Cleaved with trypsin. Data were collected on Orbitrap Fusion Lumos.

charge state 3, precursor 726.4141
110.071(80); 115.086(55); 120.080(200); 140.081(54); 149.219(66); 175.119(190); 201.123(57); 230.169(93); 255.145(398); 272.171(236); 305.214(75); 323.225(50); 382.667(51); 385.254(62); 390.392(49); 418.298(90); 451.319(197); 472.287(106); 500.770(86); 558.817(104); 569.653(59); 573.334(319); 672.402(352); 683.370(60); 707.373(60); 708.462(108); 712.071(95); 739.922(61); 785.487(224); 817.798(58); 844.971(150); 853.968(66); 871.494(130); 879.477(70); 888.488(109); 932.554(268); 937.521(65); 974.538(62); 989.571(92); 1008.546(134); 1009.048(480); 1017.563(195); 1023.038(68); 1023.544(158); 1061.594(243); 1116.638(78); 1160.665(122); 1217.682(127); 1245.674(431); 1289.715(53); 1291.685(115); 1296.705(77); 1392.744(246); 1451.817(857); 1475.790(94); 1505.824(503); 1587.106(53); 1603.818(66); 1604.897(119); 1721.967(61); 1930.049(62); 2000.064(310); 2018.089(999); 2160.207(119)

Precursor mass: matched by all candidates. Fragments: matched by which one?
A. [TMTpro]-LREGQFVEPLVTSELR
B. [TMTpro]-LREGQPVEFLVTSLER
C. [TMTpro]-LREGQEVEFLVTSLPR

C, peptide [TMTpro]-LREGQEVEFLVTSLPR.

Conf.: 0.99
Assignments:
120.080  Imm-F
175.119  y1
201.123  internal VT
255.145  y2-NH3
272.171  y2
305.214  intact tag
385.254  y3
418.298  b1
472.287  y4
500.770  b6-NH3^2
558.817  b7^2
573.334  y5
672.402  y6
785.487  y7
871.494  b5-NH3
932.554  y8
989.571  a6
1017.563  b6
1061.594  y9
1116.638  b7
1160.665  y10
1217.682  a8
1245.674  b8
1289.715  y11
1392.744  b9
1505.824  b10
1603.818  y14
1604.897  b11